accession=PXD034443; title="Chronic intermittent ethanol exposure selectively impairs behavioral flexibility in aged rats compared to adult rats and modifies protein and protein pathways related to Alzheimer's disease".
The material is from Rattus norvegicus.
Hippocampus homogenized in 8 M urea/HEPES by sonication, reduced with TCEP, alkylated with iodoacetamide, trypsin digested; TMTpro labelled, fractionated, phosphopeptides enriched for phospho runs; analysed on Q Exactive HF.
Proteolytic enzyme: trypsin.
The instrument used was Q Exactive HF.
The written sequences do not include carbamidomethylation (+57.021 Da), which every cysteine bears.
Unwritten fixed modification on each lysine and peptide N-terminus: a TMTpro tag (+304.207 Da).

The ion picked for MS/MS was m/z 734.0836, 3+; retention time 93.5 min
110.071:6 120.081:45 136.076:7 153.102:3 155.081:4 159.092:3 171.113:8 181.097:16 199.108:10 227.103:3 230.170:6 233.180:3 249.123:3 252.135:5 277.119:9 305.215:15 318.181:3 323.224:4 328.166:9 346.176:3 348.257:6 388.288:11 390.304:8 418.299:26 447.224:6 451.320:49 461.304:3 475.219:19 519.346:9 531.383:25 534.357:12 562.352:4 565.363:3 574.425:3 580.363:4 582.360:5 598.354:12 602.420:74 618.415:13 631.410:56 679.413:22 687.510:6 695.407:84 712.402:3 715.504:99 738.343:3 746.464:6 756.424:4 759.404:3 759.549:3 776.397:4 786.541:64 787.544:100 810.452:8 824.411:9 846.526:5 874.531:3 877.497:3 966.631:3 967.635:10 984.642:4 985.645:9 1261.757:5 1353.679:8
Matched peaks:
451.32 → y1
582.36 → y2
679.41 → y3
418.30 → b1
531.38 → b2
602.42 → b3
715.50 → b4
786.54 → b5
984.64 → b7
966.63 → b7-H2O
390.30 → a1
574.43 → a3
687.51 → a4
171.11 → PT-CO internal
181.10 → PT-H2O internal
199.11 → PT internal
249.12 → TF internal
277.12 → FE internal
328.17 → PTF-H2O internal
346.18 → PTF internal
475.22 → PTFE internal
120.08 → immonium F
305.22 → cleaved tag
Rank 1: ILALAPTFEM[+15.9949]NPMK (0.60); or ILALAPTFEMNPM[+15.9949]K (0.40)
The peaks do not settle the modification site.
Protein: Contactin-1 (Cntn1, Q63198); Protein's organism: Rattus norvegicus; Neutral mass: 2199.229 Da